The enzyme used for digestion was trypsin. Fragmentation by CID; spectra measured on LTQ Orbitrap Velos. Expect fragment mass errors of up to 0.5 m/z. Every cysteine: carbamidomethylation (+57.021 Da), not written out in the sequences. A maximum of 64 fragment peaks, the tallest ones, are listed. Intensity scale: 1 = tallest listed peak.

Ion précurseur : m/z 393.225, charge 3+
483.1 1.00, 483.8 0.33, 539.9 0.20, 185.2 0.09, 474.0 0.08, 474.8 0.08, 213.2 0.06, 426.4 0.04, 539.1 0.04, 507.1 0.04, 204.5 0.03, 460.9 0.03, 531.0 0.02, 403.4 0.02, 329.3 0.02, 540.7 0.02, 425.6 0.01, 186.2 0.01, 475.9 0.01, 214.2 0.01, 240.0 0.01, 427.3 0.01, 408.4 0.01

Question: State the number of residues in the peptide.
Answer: It contains 10 residues.

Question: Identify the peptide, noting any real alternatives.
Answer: VLNTNIDGR[Label:13C(6)15N(4)]R[Label:13C(6)15N(4)]
Match confidence: 99%
Alternative assignments: nothing close

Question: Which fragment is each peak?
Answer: [(185.2, "y1"), (426.4, "y7^2+"), (483.1, "y8^2+"), (539.9, "y9^2+"), (213.2, "b2")]